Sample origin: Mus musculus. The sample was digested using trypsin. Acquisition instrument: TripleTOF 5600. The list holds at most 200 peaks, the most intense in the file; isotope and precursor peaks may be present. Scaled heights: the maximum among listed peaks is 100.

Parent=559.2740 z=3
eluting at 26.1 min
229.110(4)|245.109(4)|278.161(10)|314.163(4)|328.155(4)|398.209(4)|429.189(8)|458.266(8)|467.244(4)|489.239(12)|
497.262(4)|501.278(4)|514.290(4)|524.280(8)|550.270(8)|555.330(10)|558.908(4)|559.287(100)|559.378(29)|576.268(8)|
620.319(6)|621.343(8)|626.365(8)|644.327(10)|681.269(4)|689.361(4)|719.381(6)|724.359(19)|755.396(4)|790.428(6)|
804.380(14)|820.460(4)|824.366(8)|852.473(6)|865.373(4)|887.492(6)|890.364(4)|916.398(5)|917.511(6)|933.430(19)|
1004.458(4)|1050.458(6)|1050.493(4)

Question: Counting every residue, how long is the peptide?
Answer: 15 residues.

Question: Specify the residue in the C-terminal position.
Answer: Arginine (R).

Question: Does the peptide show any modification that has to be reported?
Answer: Yes, record carbamidomethylation on C3.

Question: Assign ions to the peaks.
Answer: 278.161 [y5++] | 458.266 [y4+] | 555.330 [y5+] | 626.365 [y6+] | 644.327 [y12++] | 724.359 [y13++] | 755.396 [y7+] | 824.366 [b7+] | 852.473 [y8+] | 1050.458 [b9+]

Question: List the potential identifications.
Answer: VEC[+57.0215]GSKYPEAPPSVR 0.99